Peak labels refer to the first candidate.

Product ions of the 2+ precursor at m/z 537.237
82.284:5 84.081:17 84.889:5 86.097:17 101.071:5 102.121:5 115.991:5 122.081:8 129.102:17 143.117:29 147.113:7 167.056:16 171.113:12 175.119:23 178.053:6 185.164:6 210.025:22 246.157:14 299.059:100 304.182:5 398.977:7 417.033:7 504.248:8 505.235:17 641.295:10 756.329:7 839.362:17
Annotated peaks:
175.119,y1
246.157,y2
504.248,y4
641.295,y5
756.329,y6
171.113,b2
839.362,y7-64
143.117,a2
86.097,L/I immonium
Leading candidate: GIM(ox)DHEEAR (secure)
Molecular formula: C42H68N14O17S | Calculated monoisotopic mass: 1072.4608 Da | Backbone bonds with an ion: 6 of 8 | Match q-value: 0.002 | Peptide ends: one end was not made by the enzyme

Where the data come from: Species listed for the study: Chlamydomonas reinhardtii and Saccharomyces cerevisiae. Recorded for this sample: material: cell lysate; medium: full medium with 2% glucose; extract: GFP-Trap co-immunoprecipitation, on-bead tryptic digest. Proteolysis was carried out with trypsin. Mass spectrometer: Q Exactive HF. The peak lists were processed by MaxQuant, which moves fragments of known charge to their 1+ m/z.